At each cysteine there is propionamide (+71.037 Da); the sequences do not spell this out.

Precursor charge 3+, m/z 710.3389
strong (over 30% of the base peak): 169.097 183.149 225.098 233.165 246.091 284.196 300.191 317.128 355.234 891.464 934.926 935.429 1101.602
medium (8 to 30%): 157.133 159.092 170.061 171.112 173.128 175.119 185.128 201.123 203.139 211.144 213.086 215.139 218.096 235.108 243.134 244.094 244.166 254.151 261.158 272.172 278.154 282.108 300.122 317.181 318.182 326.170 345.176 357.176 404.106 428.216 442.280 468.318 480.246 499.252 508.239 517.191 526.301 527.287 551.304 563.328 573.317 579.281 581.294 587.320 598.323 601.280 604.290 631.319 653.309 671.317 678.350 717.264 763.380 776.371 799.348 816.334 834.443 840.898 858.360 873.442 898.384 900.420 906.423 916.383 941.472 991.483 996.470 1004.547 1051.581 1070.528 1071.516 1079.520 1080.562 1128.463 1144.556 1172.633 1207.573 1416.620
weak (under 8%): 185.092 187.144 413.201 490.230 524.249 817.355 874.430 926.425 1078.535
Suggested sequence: FLGMESSGIHETTFNSIMK
Match confidence: 0.99
Mods: none
Calculated monoisotopic mass: 2127.9969 Da
Precursor error: -1.0 ppm
Cleavages seen: 9 of 18
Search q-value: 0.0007
Neutral mass: 2127.995 Da
Specificity: one end was not made by the enzyme
Peak assignments:
mz,ion
233.17,a2
261.16,b2
278.15,y2
318.18,b3
604.29,y10++
776.37,y14++
817.36,b15-H2O++
840.90,y15++
906.42,y16++
926.43,b17++
934.93,y17++
935.43,y17++ 13C
941.47,y8
991.48,y18++
1070.53,y9
1207.57,y10

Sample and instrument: The peptides come from proteins digested with trypsin. Data were collected with HCD fragmentation on Orbitrap Exploris 240.